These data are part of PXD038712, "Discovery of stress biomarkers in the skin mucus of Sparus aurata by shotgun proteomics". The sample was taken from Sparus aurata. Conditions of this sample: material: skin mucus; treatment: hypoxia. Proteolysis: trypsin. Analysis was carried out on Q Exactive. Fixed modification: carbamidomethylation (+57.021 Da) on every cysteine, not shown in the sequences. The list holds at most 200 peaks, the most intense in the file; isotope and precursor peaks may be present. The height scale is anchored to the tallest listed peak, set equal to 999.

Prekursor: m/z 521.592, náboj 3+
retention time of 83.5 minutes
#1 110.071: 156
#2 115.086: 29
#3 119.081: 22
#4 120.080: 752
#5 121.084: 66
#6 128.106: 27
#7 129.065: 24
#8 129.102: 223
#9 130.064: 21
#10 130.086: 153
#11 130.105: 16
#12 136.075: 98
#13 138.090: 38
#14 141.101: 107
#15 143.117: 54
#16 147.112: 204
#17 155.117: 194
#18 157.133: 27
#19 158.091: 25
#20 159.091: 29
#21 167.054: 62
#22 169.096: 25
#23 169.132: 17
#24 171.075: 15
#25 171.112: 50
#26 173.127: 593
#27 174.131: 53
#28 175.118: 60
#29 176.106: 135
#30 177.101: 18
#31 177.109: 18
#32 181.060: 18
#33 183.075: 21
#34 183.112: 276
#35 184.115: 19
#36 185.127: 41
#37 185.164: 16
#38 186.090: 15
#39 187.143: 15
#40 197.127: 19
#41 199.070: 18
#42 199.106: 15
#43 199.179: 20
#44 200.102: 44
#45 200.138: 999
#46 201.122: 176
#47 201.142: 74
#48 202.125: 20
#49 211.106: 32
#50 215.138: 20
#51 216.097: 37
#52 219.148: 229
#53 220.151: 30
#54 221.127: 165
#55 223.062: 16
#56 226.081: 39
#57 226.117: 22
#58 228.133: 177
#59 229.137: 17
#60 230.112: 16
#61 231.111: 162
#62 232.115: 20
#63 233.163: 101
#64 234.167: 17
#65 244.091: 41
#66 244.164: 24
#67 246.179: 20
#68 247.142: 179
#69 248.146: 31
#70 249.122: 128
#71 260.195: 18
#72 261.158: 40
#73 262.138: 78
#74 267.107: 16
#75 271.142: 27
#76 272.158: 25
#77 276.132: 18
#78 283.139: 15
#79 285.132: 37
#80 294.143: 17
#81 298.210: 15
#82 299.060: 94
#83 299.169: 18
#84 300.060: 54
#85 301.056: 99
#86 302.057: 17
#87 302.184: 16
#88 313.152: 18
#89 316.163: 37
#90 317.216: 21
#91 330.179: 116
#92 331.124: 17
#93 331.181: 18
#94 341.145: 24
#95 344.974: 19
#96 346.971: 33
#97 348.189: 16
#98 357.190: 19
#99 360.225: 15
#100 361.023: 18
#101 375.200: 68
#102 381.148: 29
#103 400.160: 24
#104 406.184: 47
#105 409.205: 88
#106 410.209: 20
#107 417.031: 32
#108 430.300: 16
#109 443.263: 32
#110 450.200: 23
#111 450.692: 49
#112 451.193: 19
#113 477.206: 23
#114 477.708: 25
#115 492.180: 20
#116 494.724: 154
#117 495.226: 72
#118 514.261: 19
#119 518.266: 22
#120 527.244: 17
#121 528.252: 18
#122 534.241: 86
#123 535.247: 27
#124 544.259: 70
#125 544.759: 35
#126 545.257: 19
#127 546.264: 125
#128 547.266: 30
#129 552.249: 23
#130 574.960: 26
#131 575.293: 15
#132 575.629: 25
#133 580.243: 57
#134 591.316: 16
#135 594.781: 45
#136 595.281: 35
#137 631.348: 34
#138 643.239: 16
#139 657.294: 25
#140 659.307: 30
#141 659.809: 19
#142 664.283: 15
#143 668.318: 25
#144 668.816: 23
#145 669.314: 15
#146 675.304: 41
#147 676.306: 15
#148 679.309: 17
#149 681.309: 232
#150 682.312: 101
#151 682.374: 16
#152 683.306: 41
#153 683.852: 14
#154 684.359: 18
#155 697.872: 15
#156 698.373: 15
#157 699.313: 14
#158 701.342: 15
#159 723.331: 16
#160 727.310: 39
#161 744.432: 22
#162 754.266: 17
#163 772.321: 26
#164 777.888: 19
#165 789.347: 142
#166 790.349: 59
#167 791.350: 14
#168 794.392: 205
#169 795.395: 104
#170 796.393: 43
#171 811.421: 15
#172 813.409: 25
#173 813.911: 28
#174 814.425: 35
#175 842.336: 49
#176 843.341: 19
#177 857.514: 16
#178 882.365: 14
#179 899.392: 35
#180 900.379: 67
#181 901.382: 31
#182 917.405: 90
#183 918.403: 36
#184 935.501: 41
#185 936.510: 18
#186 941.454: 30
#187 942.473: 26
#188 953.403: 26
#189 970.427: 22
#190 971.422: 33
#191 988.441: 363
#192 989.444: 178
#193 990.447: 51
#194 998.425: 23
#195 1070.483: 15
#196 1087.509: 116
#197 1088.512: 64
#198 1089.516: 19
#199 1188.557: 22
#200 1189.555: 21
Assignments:
* 200.138 = a2
* 120.080 = imm F
* 173.127 = internal TV-28
* 988.441 = y8
* 183.112 = internal TV-18
* 129.102 = y1-18
* 147.112 = y1
* 989.444 = y8 13C
* 228.133 = b2
* 201.122 = internal TV
* 221.127 = internal FT-28
* 231.111 = internal FT-18
* 110.071 = imm H
* 494.724 = y8(2+)
* 130.086 = y1-17
* 789.347 = y6
* 249.122 = internal FT
* 546.264 = y4
* 330.179 = internal FTV-18
* 1087.509 = y9
* 233.163 = internal LF-28
* 917.405 = y7
* 409.205 = y3
* 262.138 = y2
* 201.142 = a2 13C
* 495.226 = y8(2+) 13C
* 544.259 = y9(2+)
* 375.200 = b3
* 900.379 = y7-17
* 121.084 = imm F 13C
* 1088.512 = y9 13C
* 790.349 = y6 13C
* 143.117 = internal VA-28
* 174.131 = internal TV-28 13C
* 990.447 = y8 13C2
* 171.112 = internal VA
* 450.692 = y7-17(2+)
* 594.781 = y10(2+)
* 200.102 = internal AQ
* 244.091 = internal NE
* 675.304 = y5
* 261.158 = internal LF
* 226.081 = internal NE-18
* 216.097 = internal NE-28
* 285.132 = internal HF
* 918.403 = y7 13C
* 544.759 = y9(2+) 13C
* 595.281 = y10(2+) 13C
* 899.392 = y7-18
* 971.422 = y8-17
* 211.106 = b2-17
* 901.382 = y7-17 13C
* 547.266 = y4 13C
* 659.307 = y11-18(2+)
* 381.148 = internal NEH
* 772.321 = y6-17
* 668.318 = y11(2+)
* 272.158 = internal TVA
* 657.294 = y5-18
* 400.160 = internal HFD
* 450.200 = y7-18(2+)
* 668.816 = y11(2+) 13C
* 1188.557 = y10
* 970.427 = y8-18
* 1189.555 = y10 13C
* 410.209 = y3 13C
* 202.125 = internal TV 13C
* 232.115 = internal FT-18 13C
* 659.809 = y11-18(2+) 13C
* 451.193 = y7-17(2+) 13C
* 184.115 = internal TV-18 13C
* 1089.516 = y9 13C2
* 357.190 = b3-18
* 545.257 = y9(2+) 13C2
* 299.169 = internal VAQ
* 331.181 = internal FTV-18 13C
* 528.252 = y4-18
* 234.167 = internal LF-28 13C
* 229.137 = b2 13C
* 130.105 = y1-18 13C
* 267.107 = internal EH
* 348.189 = internal FTV
* 1070.483 = y9-17
* 669.314 = y11(2+) 13C2
* 676.306 = y5 13C
* 791.350 = y6 13C2
Putative IDs: {"NLFTVAQNEHFDK": "99%"}
Mods: none
Theoretical neutral mass: 1561.7525 Da
Bond coverage: 11 of 12
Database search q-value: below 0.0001
Source protein: Sulfotransferase (LOC115596269, A0A671YQA9)
Position in protein: 261-273
Taxon: Sparus aurata
Observed mass: 1561.754 Da
Order not shown by the fragments: N1-L2